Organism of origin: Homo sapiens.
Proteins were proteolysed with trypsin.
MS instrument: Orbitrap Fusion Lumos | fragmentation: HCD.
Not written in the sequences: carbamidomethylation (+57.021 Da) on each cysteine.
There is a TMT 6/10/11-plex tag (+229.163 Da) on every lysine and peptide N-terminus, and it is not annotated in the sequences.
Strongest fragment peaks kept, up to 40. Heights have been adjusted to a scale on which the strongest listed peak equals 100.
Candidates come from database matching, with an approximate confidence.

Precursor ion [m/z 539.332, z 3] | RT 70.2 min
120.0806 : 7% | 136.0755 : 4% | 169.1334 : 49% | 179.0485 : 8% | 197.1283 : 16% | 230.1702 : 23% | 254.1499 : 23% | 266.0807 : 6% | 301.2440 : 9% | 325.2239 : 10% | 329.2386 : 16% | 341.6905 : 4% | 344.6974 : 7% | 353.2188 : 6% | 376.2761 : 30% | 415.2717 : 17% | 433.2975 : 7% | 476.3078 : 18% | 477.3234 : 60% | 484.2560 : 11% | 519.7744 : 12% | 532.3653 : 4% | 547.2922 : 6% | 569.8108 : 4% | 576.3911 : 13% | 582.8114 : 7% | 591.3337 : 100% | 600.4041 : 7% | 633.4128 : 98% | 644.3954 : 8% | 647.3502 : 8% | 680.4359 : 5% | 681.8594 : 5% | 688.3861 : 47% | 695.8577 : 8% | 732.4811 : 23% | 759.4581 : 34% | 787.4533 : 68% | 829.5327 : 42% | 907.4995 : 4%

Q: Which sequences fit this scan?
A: VFDPVPVGVTK (confident, 99%)

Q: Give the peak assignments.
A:
376.2761: y1
477.3234: y2
576.3911: y3
633.4128: y4
732.4811: y5
829.5327: y6
415.2717: y6++
329.2386: b1
476.3078: b2
591.3337: b3
688.3861: b4
787.4533: b5
301.2440: a1
759.4581: a5
169.1334: PV-CO internal
197.1283: PV internal
254.1499: PVG internal
353.2188: VPVG internal
120.0806: imm F
230.1702: tag ion

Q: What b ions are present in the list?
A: b1, b2, b3, b4 and b5.

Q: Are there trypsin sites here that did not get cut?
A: Missed cleavages: none.